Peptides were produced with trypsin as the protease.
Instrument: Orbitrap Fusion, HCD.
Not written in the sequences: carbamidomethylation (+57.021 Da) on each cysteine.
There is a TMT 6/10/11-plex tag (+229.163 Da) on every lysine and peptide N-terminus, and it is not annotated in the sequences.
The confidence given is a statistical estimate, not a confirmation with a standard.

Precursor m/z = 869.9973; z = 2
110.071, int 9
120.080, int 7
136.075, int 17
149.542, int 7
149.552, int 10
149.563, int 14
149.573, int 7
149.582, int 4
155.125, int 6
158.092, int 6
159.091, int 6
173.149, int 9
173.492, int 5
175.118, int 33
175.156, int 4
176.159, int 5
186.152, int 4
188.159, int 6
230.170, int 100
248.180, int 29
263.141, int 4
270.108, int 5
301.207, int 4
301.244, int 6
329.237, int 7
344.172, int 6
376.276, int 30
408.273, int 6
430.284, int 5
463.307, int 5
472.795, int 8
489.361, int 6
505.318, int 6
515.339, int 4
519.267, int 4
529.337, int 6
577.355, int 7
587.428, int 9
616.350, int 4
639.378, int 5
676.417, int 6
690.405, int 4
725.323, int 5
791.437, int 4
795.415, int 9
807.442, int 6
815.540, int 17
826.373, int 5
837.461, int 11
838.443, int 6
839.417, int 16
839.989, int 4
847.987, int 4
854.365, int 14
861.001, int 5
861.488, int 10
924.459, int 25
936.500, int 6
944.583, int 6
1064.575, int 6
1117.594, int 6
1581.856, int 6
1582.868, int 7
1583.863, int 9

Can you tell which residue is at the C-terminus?
That is arginine (R).

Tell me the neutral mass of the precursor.
1737.980 Da = 2 × (m/z − 1.00728).

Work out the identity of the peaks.
175.118	y1
519.267	y4
795.415	y6
924.459	y7
587.428	b1
815.540	b3
944.583	b4
529.337	b5++
639.378	b7++
158.092	y1-NH3
344.172	y2-NH3
861.001	precursor-H2O++
861.488	precursor-NH3++
136.075	imm Y
159.091	imm W
230.170	cleaved tag

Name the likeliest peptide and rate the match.
KLDELYGTWR
Confidence in the match: near certain

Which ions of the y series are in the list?
y1, y4, y6 and y7.

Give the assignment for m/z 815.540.
The peak at m/z 815.540 belongs to b3, i.e. the first 3 residues (KLD), charge 1+.

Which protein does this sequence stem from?
Large ribosomal subunit protein uL4 (RPL4, A0A0B8RT95), residues 259 to 268.